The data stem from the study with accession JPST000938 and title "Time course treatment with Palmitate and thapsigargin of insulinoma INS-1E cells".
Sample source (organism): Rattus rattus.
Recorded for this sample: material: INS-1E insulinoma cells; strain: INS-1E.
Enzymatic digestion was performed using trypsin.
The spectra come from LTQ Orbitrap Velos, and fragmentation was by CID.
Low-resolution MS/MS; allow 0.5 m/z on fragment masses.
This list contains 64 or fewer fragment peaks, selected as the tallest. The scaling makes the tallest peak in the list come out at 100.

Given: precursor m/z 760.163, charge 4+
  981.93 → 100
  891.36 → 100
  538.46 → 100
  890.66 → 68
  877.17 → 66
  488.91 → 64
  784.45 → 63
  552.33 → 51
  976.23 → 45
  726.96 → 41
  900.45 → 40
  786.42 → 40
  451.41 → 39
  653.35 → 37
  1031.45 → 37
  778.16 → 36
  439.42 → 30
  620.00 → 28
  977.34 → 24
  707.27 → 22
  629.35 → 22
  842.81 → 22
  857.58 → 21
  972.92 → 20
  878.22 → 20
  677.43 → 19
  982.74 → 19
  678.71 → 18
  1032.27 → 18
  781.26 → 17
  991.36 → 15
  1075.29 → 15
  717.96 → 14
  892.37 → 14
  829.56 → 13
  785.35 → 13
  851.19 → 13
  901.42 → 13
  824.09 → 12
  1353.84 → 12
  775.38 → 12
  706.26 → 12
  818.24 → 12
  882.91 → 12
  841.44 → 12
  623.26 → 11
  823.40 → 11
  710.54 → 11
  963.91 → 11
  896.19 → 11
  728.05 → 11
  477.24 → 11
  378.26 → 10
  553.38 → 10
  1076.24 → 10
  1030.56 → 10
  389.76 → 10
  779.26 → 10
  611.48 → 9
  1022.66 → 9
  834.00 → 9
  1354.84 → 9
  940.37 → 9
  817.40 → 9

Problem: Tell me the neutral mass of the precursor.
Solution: The calculation (m/z − 1.00728) × 4 returns 3036.623 Da.

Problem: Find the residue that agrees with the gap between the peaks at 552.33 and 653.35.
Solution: Gap 101.02: threonine (T), residue mass 101.05.

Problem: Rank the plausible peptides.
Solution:
1. [+304.2054]-DSTVAVVVYDITNVNSFQQTTK[+304.2054] (0.99)

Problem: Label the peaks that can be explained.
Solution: y(14)++ (981.93), b(8)++ (538.46), b(14)++ (890.66), b(6) (877.17), b(12)++ (784.45), y(2) (552.33), b(7) (976.23), y(13)++ (900.45), y(11)++ (786.42), y(1) (451.41), y(3) (653.35), y(15)++ (1031.45), b(5) (778.16), b(7) iso1 (977.34), b(4) (707.27), y(8)++ (629.35), y(12)++ (842.81), b(6) iso1 (878.22), y(4) (781.26), b(16)++ (991.36), b(12)-H2O++ (775.38), b(13)++ (841.44), y(2) iso1 (553.38), b(5) iso1 (779.26)

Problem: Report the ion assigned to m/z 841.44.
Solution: m/z 841.44 = b(13)++; the first 13 residues (DSTVAVVVYDITN), charge 2+.

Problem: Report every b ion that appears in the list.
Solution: b4, b5, b6, b7, b8, b12, b13, b14 and b16.

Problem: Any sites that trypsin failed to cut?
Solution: No site was missed.